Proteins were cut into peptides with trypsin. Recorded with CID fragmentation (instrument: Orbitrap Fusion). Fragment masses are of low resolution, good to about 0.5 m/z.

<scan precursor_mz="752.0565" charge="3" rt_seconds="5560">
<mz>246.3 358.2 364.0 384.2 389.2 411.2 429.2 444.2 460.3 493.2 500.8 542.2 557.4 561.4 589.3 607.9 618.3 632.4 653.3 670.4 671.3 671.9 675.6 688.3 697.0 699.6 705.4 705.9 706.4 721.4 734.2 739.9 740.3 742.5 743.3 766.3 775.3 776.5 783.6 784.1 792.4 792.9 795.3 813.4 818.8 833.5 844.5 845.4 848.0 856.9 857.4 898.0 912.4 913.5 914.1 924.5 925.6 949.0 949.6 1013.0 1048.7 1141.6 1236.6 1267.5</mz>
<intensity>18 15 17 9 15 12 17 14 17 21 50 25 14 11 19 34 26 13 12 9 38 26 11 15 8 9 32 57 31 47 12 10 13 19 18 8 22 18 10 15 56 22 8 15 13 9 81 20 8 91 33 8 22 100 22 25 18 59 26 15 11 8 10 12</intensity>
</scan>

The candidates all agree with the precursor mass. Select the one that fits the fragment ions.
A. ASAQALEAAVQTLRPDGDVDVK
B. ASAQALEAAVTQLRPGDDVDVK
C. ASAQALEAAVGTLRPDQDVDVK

(A)
The number of matched b and y ions is 25 for A, 23 for B and 21 for C.

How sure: high
Ions assigned: 246.3 is y2 | 460.3 is y4 | 632.4 is y6 | 844.5 is y8 | 500.8 is y9²⁺ | 607.9 is y11²⁺ | 671.9 is y12²⁺ | 721.4 is y13²⁺ | 792.4 is y15²⁺ | 856.9 is y16²⁺ | 913.5 is y17²⁺ | 949.0 is y18²⁺ | 1013.0 is y19²⁺ | 1048.7 is y20²⁺ | 699.6 is y20³⁺ | 358.2 is b4 | 429.2 is b5 | 542.2 is b6 | 671.3 is b7 | 742.5 is b8 | 813.4 is b9 | 912.4 is b10 | 1141.6 is b12 | 705.9 is b14²⁺ | 898.0 is b18²⁺ | 848.0 is y16-H2O²⁺ | 411.2 is b5-H2O | 653.3 is b7-H2O | 795.3 is b9-H2O | 1236.6 is b13-H2O | 697.0 is b14-H2O²⁺ | 557.4 is y10²⁺ or y5-H2O | 845.4 is y8 iso1